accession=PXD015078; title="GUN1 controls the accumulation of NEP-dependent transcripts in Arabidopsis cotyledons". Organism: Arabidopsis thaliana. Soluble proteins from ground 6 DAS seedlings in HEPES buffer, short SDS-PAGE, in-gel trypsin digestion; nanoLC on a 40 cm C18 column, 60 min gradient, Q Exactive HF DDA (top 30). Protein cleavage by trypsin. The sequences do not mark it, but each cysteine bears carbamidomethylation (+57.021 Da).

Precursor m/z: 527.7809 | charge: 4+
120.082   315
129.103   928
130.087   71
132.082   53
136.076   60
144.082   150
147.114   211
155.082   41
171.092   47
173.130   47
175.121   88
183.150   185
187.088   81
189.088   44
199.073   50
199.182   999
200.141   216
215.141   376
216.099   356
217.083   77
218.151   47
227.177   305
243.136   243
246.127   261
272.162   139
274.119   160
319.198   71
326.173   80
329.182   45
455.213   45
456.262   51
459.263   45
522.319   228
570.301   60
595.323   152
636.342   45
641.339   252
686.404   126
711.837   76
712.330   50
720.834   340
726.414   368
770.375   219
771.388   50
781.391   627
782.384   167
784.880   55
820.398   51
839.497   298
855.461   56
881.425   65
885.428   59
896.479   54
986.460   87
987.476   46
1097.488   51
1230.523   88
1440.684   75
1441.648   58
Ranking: {"LLLEAKPLDESEEANHTAK": "99%"}
Share of listed intensity explained: 49%
Cleavages seen: 13 of 18
Interpreted peaks: 147.114: y1 +K | 218.151: y2 +A | 319.198: y3 +T | 456.262: y4 +H | 570.301: y5 +N | 641.339: y6 +A | 770.375: y7 +E | 986.460: y9 +SE | 1230.523: y11 +DE | 1440.684: y13 +PL | 720.834: y13^2+ | 784.880: y14^2+ +K | 820.398: y15^2+ +A | 227.177: b2 +LL | 129.103: y1-18 | 130.087: y1-17 | 200.141: y2-18 | 881.425: y8-18 | 1097.488: y10-18 | 711.837: y13-18^2+ | 712.330: y13-17^2+ | 522.319: b5-18 | 199.182: a2 | 326.173: int(PLD) | 329.182: int(EAK) | 455.213: int(PLDE)